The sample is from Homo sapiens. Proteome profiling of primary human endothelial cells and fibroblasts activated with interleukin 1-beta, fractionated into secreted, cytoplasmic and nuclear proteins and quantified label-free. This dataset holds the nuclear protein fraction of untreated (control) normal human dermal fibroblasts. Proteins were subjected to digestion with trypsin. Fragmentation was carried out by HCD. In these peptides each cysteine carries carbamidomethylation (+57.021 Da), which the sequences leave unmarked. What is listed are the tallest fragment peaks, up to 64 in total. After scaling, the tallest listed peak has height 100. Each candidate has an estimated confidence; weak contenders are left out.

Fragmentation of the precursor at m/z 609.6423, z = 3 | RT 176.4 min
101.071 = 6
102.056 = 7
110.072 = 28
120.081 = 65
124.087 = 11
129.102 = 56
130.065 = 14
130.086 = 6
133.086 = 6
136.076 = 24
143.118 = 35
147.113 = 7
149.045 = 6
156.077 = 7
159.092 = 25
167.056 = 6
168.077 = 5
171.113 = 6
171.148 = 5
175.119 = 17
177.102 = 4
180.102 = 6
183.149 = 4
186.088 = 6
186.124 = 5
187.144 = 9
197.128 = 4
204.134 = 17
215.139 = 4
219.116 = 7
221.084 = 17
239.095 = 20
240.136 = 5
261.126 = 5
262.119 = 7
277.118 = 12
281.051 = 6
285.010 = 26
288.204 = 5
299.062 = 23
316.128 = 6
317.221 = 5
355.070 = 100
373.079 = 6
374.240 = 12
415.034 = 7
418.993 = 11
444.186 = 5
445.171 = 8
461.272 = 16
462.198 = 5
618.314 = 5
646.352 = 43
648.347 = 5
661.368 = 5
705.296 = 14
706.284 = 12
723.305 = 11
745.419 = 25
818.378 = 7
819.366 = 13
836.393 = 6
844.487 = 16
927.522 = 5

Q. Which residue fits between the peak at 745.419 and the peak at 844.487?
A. Difference 99.068, in line with valine (V) (residue mass 99.068).

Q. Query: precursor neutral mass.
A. (m/z − 1.00728) × 3 = 1825.905 Da.

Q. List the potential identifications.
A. QGFEFNIM(ox)VVGQSGLGK - 99%

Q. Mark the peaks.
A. 120.081 [F immonium], 129.102 [y1-H2O], 646.352 [y7], 745.419 [y8], 204.134 [y2], 844.487 [y9], 461.272 [y5], 705.296 [b6-H2O], 819.366 [b7-NH3], 706.284 [b6-NH3], 374.240 [y4], 723.305 [b6], 445.171 [b4-NH3], 102.056 [E immonium], 818.378 [b7-H2O], 147.113 [y1], 186.088 [b2], 130.086 [y1-NH3], 101.071 [a1], 836.393 [b7], 316.128 [b3-NH3], 927.522 [y10-CH4SO], 186.124 [y2-H2O], 444.186 [b4-H2O], 317.221 [y3], 168.077 [b2-H2O], 462.198 [b4]

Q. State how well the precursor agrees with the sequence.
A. Calculated m/z: 609.6417; error: +1.0 ppm.

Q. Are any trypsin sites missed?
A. No missed sites.

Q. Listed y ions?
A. y1, y2, y3, y4, y5, y7, y8 and y9.